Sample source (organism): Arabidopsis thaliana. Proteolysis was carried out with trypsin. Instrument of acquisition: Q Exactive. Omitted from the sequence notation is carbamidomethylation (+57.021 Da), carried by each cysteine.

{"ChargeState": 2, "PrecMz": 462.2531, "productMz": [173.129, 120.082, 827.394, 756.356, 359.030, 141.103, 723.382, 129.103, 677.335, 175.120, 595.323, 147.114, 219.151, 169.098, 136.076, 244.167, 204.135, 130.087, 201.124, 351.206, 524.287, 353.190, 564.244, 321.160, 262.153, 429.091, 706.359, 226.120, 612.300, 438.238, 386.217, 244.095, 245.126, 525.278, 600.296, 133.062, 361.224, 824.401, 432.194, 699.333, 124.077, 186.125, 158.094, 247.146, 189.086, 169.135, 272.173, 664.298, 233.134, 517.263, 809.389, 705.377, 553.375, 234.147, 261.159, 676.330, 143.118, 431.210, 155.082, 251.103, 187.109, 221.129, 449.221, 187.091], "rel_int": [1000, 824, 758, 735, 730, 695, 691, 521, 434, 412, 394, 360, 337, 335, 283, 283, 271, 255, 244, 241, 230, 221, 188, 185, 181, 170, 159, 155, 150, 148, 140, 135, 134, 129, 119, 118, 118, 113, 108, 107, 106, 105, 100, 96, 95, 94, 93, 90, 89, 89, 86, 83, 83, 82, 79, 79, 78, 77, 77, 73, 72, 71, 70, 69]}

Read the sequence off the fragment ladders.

From precursor m/z 462.2531 and charge 2+, the neutral mass comes to 922.492 Da.

y ladder, read from the C-terminal end, beginning with water plus a proton (19.018):
y1 175.120: +156.102 = R
y2 262.153: +87.033 = S
y3 361.224: +99.071 = V
y4 524.287: +163.063 = Y
y5 595.323: +71.036 = A
y6 723.382: +128.059 = Q
Taking the last y ion from MH+ leaves 200.12 = tentatively L/I + S, or T + V, order unknown

Together the steps give (200.12 Da)QAYVSR, with each open stretch written as its mass.

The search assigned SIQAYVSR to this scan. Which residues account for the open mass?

Gap 200.12 -> SI (200.116)
Its calculated mass is 922.487 Da, and the precursor gives 922.492.

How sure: 0.99
Fragment annotation: 175.120 y1, 262.153 y2, 361.224 y3, 524.287 y4, 595.323 y5, 723.382 y6, 201.124 b2, 158.094 y1-NH3, 245.126 y2-NH3, 705.377 y6-H2O, 706.359 y6-NH3, 353.190 y6-H2O^2, 173.129 a2, 136.076 imm. Y